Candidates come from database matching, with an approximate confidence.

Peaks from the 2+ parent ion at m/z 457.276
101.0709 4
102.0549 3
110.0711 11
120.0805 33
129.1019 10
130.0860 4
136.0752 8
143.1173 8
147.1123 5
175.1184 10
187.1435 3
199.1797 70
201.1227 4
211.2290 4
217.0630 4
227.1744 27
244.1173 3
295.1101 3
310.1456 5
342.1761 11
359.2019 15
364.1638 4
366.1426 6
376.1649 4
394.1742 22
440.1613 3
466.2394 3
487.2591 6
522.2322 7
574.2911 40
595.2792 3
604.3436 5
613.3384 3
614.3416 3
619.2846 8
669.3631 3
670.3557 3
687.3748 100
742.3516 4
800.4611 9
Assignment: LILSQPSR (prob. 0.99)
PTMs: none | Elemental formula: C40H72N12O12 | Explained intensity: 62% | Bond coverage: 6 of 7 | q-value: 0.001
Ion assignments:
mz,ion
101.0709,Imm-Q
175.1184,y(1)
199.1797,a(2)
201.1227,internal LS
227.1744,b(2)
342.1761,y(3)-NH3
359.2019,y(3)
487.2591,y(4)
574.2911,y(5)
669.3631,y(6)-H2O
687.3748,y(6)
800.4611,y(7)

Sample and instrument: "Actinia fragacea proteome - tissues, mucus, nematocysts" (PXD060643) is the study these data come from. The analysed material came from Actinia fragacea. The peptides come from proteins digested with trypsin. Fragmentation was carried out by HCD, with Q Exactive HF as the instrument.